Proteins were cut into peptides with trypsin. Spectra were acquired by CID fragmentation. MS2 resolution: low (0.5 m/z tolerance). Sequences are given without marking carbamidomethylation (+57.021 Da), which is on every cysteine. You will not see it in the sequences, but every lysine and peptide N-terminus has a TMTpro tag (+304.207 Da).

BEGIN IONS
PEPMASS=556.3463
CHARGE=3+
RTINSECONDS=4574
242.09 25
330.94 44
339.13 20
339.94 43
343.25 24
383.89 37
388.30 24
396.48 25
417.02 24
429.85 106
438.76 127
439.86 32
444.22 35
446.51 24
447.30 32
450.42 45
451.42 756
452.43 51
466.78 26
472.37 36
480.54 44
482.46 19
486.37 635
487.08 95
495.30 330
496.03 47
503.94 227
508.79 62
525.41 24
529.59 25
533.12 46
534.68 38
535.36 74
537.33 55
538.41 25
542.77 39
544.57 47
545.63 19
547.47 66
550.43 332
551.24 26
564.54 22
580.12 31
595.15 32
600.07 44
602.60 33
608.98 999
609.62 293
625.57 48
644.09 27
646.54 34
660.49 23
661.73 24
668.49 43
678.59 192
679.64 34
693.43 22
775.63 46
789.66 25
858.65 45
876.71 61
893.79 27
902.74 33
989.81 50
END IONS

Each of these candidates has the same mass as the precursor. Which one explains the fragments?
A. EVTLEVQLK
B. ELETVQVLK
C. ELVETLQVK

C. For the b and y ions, the match counts are 5 for A, 6 for B and 11 for C.

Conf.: 99%
Marked peaks: 608.98 -> b8(2+); 451.42 -> y1; 486.37 -> b6-H2O(2+); 550.43 -> y2; 495.30 -> b6(2+); 678.59 -> y3; 438.76 -> b5(2+); 429.85 -> b5-H2O(2+); 547.47 -> b2; 876.71 -> b5; 452.43 -> y1 13C; 989.81 -> b6; 775.63 -> b4; 679.64 -> y3 13C; 646.54 -> b3; 551.24 -> y2 13C; 396.48 -> y4(2+)